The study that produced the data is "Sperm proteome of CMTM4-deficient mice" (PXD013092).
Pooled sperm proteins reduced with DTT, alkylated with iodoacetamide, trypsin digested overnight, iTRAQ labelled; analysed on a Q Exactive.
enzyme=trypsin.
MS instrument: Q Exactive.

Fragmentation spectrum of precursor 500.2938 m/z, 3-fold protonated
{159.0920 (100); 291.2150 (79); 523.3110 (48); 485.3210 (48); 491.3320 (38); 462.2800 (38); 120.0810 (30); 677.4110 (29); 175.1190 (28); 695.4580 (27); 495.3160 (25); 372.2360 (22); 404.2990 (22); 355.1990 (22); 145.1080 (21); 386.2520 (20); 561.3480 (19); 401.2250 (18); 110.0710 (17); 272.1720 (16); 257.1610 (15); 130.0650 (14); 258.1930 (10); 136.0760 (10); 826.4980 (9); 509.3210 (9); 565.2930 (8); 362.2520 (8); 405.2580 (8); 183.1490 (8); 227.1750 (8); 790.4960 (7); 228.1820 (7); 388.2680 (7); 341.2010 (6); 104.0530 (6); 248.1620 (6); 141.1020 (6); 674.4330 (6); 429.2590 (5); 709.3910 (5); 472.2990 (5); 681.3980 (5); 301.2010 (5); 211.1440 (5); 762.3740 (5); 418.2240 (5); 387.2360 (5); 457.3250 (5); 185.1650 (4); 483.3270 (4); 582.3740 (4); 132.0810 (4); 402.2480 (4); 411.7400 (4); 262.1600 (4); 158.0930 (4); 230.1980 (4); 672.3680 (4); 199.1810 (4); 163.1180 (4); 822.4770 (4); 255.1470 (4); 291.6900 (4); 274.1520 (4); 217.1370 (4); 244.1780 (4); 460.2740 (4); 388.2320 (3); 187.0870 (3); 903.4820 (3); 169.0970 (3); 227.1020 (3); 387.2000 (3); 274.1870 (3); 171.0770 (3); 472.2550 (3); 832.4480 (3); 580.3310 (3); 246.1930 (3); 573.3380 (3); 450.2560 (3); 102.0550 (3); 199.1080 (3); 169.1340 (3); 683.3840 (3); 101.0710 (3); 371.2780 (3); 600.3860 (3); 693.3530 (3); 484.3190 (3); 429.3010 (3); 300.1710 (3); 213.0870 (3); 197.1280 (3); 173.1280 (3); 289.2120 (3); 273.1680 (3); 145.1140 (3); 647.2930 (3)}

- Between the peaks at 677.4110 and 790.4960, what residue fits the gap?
  Gap: 113.0850 | Match: leucine or isoleucine (L/I) | Residue mass: 113.0841

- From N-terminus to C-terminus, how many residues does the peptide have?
  It has 9 residues.

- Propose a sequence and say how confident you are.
  (+144.10)-LQHWLWSIK(+144.10) (prob. 90%)

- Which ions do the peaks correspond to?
  159.0920 (immonium W), 291.2150 (y1), 523.3110 (b3), 491.3320 (y3), 677.4110 (y4), 495.3160 (a3), 404.2990 (y2), 355.1990 (b4^2), 145.1080 (whole tag), 386.2520 (b2), 110.0710 (immonium H), 258.1930 (b1), 790.4960 (y5), 709.3910 (b4), 681.3980 (a4), 387.2360 (y5-NH3^2), 411.7400 (b5^2), 262.1600 (b3^2), 230.1980 (a1), 822.4770 (b5), 387.2000 (int(LWS)), 274.1870 (y1-NH3), 101.0710 (immonium Q), 300.1710 (int(WL))